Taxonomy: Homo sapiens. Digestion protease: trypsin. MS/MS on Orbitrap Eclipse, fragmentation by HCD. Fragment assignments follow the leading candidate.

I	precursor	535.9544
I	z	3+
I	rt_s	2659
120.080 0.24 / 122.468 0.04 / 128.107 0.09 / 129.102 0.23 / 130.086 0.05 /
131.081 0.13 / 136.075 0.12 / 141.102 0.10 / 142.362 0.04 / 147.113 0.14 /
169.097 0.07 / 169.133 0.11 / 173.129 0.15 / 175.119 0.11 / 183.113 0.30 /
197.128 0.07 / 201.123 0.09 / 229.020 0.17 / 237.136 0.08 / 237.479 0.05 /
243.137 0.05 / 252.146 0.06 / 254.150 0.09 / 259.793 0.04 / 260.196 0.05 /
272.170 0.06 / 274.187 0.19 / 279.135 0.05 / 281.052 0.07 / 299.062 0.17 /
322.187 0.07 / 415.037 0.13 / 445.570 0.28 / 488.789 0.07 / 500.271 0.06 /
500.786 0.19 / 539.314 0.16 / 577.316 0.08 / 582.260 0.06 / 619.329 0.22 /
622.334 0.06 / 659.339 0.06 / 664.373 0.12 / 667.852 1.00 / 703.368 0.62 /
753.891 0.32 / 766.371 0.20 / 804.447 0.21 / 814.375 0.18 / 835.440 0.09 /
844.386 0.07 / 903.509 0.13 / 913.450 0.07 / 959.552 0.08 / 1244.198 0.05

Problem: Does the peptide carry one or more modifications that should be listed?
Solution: Yes - carbamidomethylation on C5.

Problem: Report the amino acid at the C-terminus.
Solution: The residue is arginine (R).

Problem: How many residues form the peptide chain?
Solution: 15 residues in total.

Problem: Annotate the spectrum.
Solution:
y1+ +R: 175.119
y2+ +P: 272.170
y9++: 488.789
y10++ +T: 539.314
y11++ +C(+57.02): 619.329
y12+++ +P: 445.570
y13++ +A: 703.368
y14++ +T: 753.891
b2+ +VT: 201.123
b13++: 667.852
y9-NH3+: 959.552
b2-H2O+: 183.113
b3-H2O+: 254.150
b13-NH3++: 659.339
a2+: 173.129
internal AP-CO: 141.102
internal AP: 169.097

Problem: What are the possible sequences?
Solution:
* VTAPC(+57.02)TPLRGPPSPR 99%